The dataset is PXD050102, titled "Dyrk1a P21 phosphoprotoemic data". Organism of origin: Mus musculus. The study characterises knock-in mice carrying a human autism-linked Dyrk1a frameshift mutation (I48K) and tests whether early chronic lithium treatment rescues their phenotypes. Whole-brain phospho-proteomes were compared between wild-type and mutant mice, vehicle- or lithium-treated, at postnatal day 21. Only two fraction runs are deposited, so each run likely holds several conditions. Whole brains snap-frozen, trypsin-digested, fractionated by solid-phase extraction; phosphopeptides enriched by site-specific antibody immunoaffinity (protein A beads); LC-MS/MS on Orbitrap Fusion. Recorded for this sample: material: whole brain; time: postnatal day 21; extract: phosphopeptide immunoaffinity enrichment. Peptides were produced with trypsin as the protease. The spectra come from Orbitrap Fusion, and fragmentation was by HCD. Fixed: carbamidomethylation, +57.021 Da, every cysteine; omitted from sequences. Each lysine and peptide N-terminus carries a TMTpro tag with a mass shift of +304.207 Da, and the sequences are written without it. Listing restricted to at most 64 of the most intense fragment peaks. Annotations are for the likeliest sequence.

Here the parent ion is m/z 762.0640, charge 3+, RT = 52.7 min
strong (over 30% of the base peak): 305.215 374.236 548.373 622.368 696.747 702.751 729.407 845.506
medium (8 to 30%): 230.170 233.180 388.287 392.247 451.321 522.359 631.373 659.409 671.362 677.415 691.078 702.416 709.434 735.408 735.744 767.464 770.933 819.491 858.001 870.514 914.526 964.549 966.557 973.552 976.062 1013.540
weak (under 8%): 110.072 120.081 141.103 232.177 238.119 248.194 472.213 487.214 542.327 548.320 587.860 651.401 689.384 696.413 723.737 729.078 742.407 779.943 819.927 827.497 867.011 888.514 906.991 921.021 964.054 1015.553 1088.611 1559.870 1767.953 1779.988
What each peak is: 305.215 [tag ion], 451.321 [y1], 472.213 [b1], 542.327 [b3-H3PO4], 548.373 [y2], 587.860 [b6-H3PO4^2+], 659.409 [y3-H2O], 671.362 [b4-H3PO4], 677.415 [y3], 709.434 [y8-H3PO4^2+], 729.407 [prec-H3PO4^3+], 742.407 [b5-H3PO4], 819.927 [b10-H3PO4^2+], 827.497 [y5-H2O], 845.506 [y5], 858.001 [y11-H3PO4^2+], 906.991 [y11^2+], 914.526 [y6-H3PO4]
Ranked matches:
1. S(+79.97)PAEAKS(+79.97)PAEPK - 0.99
Mods: phosphorylation on S1 and phosphorylation on S7
Theoretical neutral mass: 2283.1735 Da
Error: -1.4 ppm
Bond coverage: 5 of 11
From protein: Neurofilament heavy polypeptide (Nefh, P19246)
Taxon: Mus musculus
Measured neutral mass: 2283.170 Da
Stretches of unproven order: P2-S7, P8-A9